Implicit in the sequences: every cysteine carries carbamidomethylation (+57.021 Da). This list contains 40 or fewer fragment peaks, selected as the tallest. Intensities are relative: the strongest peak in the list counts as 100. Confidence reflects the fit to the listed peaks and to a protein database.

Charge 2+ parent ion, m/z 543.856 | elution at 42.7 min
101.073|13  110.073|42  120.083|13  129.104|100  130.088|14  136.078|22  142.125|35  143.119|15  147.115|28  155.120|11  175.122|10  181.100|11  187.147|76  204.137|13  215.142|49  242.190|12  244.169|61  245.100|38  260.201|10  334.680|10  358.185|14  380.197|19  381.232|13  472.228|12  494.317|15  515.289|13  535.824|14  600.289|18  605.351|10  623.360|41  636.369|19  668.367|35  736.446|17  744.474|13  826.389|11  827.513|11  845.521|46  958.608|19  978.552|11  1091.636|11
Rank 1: KLTSGVAGLLK (prob. 0.99)
Elemental formula: C49H91N13O14
Calculated monoisotopic mass: 1085.6808 Da
Intensity explained: 27%
Cleavages seen: 5 of 10
Source protein: Dihydrolipoyl dehydrogenase (lpdA, A0A1D2LH46)
Location: 98-108
Protein's organism: Brochothrix thermosphacta
Observed mass: 1085.697 Da
Peptide ends: one end was not made by the enzyme
Labelled peaks: y1-H2O at 129.10; y9 at 845.52; y1 at 147.12; y10 at 958.61; y1-NH3 at 130.09; y8 at 744.47; b2 at 242.19; b9 at 827.51; y2 at 260.20

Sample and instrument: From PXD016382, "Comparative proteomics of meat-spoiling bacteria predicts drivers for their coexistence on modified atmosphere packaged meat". Experimental condition: material: bacterial cells; medium: meat simulation medium; time: exponential growth phase. Proteins were proteolysed with trypsin. Acquisition: HCD on Q Exactive HF-X.